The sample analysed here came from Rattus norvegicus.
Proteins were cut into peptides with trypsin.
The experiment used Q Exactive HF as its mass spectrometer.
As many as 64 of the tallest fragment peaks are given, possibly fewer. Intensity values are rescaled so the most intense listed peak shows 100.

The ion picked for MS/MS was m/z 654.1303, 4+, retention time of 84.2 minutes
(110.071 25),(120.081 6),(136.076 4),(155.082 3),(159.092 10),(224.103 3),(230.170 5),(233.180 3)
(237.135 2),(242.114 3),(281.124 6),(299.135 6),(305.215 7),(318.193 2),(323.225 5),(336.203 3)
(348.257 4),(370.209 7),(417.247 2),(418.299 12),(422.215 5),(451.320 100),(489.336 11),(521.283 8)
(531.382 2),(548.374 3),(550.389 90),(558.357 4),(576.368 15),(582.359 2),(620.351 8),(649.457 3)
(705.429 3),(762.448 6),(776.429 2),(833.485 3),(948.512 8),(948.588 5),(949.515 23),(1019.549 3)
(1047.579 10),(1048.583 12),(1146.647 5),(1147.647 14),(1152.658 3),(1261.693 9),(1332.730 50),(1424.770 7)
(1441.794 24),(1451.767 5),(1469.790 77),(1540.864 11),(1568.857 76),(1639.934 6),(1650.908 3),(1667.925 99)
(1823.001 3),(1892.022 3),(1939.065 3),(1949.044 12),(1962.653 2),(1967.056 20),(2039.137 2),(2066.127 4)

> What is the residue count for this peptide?
It has 20 residues.

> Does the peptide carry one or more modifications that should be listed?
Yes, the following: a TMTpro tag on the N-terminus and a TMTpro tag on K20.

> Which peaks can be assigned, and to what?
* 110.07 = immonium H
* 159.09 = immonium W
* 224.10 = int PGS-H2O
* 242.11 = int PGS
* 299.14 = int PGSG
* 305.22 = cleaved tag
* 336.20 = int HVV
* 418.30 = b1+
* 422.22 = int VNAH
* 451.32 = y1+
* 489.34 = b2+
* 548.37 = a3+
* 550.39 = y2+
* 558.36 = b3-H2O+
* 576.37 = b3+
* 649.46 = y3+
* 762.45 = b4+
* 833.49 = b5+
* 948.51 = b6+
* 1047.58 = b7+
* 1048.58 = b7+ iso1
* 1146.65 = b8+
* 1451.77 = b11-NH3+

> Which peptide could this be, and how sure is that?
(tmtpro)-IASWADVVNAHVVPGSGVVK(tmtpro)
Probability correct: 99%
Could also be: none

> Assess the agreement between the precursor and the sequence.
A theoretical m/z of 654.1307 puts the error at -0.6 ppm.

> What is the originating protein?
Uridine 5'-monophosphate synthase (Umps, A0ABK0M2N2), residues 333 to 352.

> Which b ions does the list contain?
b1, b2, b3, b4, b5, b6, b7 and b8.